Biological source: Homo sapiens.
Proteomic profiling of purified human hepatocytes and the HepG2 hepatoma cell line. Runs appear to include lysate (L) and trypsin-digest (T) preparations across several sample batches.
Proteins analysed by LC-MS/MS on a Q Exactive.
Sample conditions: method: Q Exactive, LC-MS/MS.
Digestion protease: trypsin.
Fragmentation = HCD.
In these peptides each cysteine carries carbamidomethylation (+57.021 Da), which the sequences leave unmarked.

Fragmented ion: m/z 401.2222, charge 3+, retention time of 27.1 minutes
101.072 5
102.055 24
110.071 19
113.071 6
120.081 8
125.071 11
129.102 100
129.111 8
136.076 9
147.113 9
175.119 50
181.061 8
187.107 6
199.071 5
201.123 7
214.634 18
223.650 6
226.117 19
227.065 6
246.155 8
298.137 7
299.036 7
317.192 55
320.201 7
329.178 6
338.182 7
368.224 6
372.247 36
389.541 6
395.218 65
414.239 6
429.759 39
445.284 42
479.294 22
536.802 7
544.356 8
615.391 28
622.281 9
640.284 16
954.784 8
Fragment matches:
m/z 175.119: y1 +R
m/z 246.155: y2 +A
m/z 317.192: y3 +A
m/z 445.284: y4 +K
m/z 544.356: y5 +V
m/z 615.391: y6 +A
m/z 372.247: y7 2+ +K
m/z 429.759: y8 2+ +D
m/z 479.294: y9 2+ +V
m/z 536.802: y10 2+ +D
m/z 214.634: y4-NH3 2+
m/z 227.065: b2-H2O
m/z 640.284: b6-H2O
m/z 102.055: a1
m/z 395.218: p-H2O 3+
First choice: EDVDKAVKAAR
ID confidence: 99%
Mods: none
Molecular formula: C50H88N16O18
Theoretical neutral mass: 1200.6463 Da
Error: -1.2 ppm
Precursor neutral mass: 1200.645 Da
Residues the ladder does not order: none